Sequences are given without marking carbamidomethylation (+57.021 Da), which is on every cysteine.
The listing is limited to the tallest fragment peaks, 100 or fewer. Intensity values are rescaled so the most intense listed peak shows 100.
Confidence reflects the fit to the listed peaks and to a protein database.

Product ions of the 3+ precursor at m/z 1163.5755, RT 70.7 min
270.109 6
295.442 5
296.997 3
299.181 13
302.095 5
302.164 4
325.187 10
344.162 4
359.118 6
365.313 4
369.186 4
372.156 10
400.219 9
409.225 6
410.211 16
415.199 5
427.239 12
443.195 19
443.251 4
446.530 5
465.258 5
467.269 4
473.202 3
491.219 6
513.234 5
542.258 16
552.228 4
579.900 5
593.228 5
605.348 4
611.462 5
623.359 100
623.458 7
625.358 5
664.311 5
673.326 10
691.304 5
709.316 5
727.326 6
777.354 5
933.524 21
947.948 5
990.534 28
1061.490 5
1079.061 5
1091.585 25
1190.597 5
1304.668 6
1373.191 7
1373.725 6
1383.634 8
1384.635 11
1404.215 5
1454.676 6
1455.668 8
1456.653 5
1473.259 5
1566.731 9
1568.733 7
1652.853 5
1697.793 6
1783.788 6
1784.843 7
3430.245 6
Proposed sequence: SVGDGETVEFDVVEGEK[+8.0142]GAEAANVTGPGGVPVQGSK[+8.0142] (60%) or something unlisted (40%)
Observed mass: 3487.705 Da
Fragment matches: 623.359 y6, 990.534 y11, 1091.585 y12, 933.524 y10, 410.211 y4-NH3, 299.181 y3, 427.239 y4, 325.187 internal PVQ, 409.225 y4-H2O, 359.118 internal GDGE, 727.326 b8-H2O, 302.095 internal DGE, 467.269 y10^2, 605.348 y6-H2O

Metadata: organism=Homo sapiens. SILAC labelling (light naive, heavy SBP-eIF4A1); streptavidin pulldown from lysates; pulldowns pooled; LC-MS/MS on Q Exactive. Conditions of this sample: strain: HEK293; material: cells; extract: streptavidin pulldown; silac mix: light naive cells vs heavy SBP-tagged eIF4A1-expressing cells. Peptides were produced with trypsin as the protease. The mass spectrometer used for acquisition was Q Exactive.